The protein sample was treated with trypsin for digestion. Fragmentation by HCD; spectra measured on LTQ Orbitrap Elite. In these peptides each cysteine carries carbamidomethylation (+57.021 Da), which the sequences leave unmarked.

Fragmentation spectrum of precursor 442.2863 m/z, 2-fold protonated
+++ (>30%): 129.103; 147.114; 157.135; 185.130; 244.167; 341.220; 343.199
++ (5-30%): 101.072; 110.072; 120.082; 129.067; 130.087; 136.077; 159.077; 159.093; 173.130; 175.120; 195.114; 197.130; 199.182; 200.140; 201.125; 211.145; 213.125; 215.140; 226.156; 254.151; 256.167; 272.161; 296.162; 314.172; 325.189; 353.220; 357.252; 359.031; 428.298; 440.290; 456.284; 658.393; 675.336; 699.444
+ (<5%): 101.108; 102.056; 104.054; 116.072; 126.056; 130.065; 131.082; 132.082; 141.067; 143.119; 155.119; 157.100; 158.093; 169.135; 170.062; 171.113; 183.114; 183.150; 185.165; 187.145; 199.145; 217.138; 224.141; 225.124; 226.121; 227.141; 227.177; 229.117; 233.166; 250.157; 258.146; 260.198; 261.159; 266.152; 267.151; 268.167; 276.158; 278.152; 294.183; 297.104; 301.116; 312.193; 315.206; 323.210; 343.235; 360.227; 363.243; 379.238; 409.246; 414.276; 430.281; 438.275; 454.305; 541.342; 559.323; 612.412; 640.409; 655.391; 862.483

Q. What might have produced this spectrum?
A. AISAIALPK
Conf.: confident, 99%
Also possible: none in contention

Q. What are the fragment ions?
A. K immonium at 101.108 | y1-H2O at 129.103 | y1-NH3 at 130.087 | SA-CO internal at 131.082 | SA-H2O internal at 141.067 | y1 at 147.114 | a2 at 157.135 | SA internal at 159.077 | IS-CO internal at 173.130 | IS-H2O internal at 183.114 | LP-CO internal at 183.150 | b2 at 185.130 | IS internal at 201.125 | LP internal at 211.145 | y2-H2O at 226.156 | y2-NH3 at 227.141 | y2 at 244.167 | b3-H2O at 254.151 | AIA internal at 256.167 | b3 at 272.161 | a4 at 315.206 | b4-H2O at 325.189 | y7-H2O²⁺ at 341.220 | b4 at 343.199 | y3 at 357.252 | b5-H2O at 438.275 | b5 at 456.284 | y6 at 612.412 | b7 at 640.409 | y7 at 699.444

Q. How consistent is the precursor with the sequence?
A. The calculated value is m/z 442.2842, and the resulting error is +4.7 ppm.

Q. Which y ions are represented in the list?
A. y1, y2, y3, y6 and y7.

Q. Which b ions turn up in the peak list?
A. b2, b3, b4, b5 and b7.

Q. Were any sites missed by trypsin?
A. The peptide contains none.